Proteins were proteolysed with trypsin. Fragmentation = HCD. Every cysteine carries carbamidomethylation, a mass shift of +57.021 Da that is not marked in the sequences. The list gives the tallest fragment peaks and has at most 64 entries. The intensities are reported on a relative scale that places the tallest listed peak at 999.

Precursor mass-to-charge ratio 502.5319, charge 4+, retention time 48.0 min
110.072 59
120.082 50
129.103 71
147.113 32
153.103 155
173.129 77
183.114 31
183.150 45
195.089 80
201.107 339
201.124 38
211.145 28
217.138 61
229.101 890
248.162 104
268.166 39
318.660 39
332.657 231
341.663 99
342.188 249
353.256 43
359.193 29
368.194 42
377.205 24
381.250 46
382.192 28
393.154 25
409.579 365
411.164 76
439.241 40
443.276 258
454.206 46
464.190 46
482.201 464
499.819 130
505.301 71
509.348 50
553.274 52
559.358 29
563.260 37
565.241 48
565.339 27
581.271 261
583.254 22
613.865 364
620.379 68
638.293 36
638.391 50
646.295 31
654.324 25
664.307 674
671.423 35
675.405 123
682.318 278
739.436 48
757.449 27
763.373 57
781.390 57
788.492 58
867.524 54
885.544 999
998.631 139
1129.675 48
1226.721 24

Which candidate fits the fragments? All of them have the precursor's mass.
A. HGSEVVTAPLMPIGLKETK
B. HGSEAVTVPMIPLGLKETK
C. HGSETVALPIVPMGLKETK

B
Series b and y, matched ions: 16 for A, 22 for B and 9 for C.

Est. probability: 0.99
Annotated peaks: y8 = 885.54, internal PM = 229.10, b7-H2O = 664.31, b5 = 482.20, y11+++ = 409.58, y11++ = 613.87, internal PM-CO = 201.11, b7 = 682.32, b6 = 581.27, y8++ = 443.28, internal PMI = 342.19, b7-H2O++ = 332.66, y9 = 998.63, y9++ = 499.82, y6 = 675.41, y2 = 248.16, b7++ = 341.66, b2 = 195.09, internal VT-CO = 173.13, b4 = 411.16, y4 = 505.30, y1-H2O = 129.10, H immonium = 110.07, y7 = 788.49, b8 = 781.39, b8-H2O = 763.37, a6 = 553.27, internal PLGLK = 509.35, internal PLGLKE = 638.39, y10 = 1129.68, a5 = 454.21, internal IPLG = 381.25, b5-H2O = 464.19, internal IP-CO = 183.15, internal PMIP = 439.24, internal PLG = 268.17, internal VT = 201.12, b6-H2O = 563.26, y1 = 147.11, internal VT-H2O = 183.11, y3-H2O = 359.19, b8-H2O++ = 382.19, internal IP = 211.15, y10++ = 565.34, b4-H2O = 393.15, a7 = 654.32, y3 = 377.21, y11 = 1226.72